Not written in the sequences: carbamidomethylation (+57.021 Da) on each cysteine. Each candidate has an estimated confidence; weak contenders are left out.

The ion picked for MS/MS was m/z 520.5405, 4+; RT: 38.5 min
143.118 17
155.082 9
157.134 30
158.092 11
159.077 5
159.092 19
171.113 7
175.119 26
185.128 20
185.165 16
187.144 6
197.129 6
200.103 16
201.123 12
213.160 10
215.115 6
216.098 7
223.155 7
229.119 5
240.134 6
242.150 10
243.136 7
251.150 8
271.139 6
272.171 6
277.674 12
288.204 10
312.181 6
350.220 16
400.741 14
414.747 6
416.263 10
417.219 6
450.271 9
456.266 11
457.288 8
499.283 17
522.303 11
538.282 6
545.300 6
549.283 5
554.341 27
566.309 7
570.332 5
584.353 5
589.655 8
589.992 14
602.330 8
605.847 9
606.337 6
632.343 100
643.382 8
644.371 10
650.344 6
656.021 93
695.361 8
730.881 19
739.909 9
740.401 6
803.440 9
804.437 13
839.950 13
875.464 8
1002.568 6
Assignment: IAGAAAEERAPLERVEAIGR - very strong, 99%
Modifications: none; Molecular formula: C88H151N29O29; Calculated mass: 2078.1232 Da; Explained intensity: 62%; Cleavages seen: 13 of 19; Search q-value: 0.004; Source protein: Dihydroxyacetone kinase subunit DhaK (dhaK, A0ABY6I3V5); Observed mass: 2078.133 Da
Peak labels: 175.119 -> y1, 416.263 -> y4, 545.300 -> y5, 644.371 -> y6, 400.741 -> y7^2+, 570.332 -> y10^2+, 605.847 -> y11^2+, 456.266 -> y12^3+, 499.283 -> y13^3+, 589.655 -> y16^3+, 632.343 -> y18^3+, 656.021 -> y19^3+, 185.128 -> b2, 242.150 -> b3, 158.092 -> y1-NH3, 215.115 -> y2-NH3, 739.909 -> y13-NH3^2+, 804.437 -> y14-NH3^2+, 839.950 -> y15-NH3^2+, 875.464 -> y16-NH3^2+, 157.134 -> a2, 143.118 -> IG-CO internal, 171.113 -> IG internal, 200.103 -> AGA internal, 201.123 -> VE-CO internal, 229.119 -> VE internal, 243.136 -> LE internal, 271.139 -> AGAA internal, 589.992 -> y16^3+ isotope

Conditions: This sample is of Streptomyces peucetius subsp. caesius origin. Cleavage enzyme: trypsin. Instrument: Q Exactive HF, HCD.